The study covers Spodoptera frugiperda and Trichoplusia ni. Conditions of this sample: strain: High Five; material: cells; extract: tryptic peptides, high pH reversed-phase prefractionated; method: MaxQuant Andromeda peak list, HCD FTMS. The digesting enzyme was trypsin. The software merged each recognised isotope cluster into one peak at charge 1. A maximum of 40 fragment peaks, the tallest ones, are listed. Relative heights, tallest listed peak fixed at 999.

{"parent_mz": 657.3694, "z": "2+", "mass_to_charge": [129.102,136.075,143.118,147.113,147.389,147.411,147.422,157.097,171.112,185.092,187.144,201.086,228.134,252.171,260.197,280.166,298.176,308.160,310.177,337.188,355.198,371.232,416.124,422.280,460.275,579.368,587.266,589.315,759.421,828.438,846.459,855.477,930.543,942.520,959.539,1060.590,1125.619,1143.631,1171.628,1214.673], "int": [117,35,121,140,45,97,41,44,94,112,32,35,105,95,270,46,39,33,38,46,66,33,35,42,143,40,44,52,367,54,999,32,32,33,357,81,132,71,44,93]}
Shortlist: {"VAT[Dehydrated]TLSGLEAELK": "fairly high"}
Calculated mass: 1312.7238 Da; Matched intensity: 82%; Bond coverage: 10 of 12; From protein: arginine kinase (LOC113501645, A0A7E5WD74); Species: Trichoplusia ni; Neutral mass: 1312.724 Da
Ion assignments: 147.113 [y1], 260.197 [y2], 460.275 [y4], 589.315 [y5], 759.421 [y7], 846.459 [y8], 959.539 [y9], 1060.590 [y10], 1143.631 [y11], 1214.673 [y12], 171.112 [b2], 355.198 [b4], 129.102 [y1-18], 371.232 [y3-18], 828.438 [y8-18], 942.520 [y9-17], 1125.619 [y11-18], 337.188 [b4-18], 143.118 [a2], 157.097 [internal T[Dehydrated]T-28], 185.092 [internal T[Dehydrated]T], 201.086 [internal EA], 280.166 [internal T[Dehydrated]TL-18], 298.176 [internal T[Dehydrated]TL]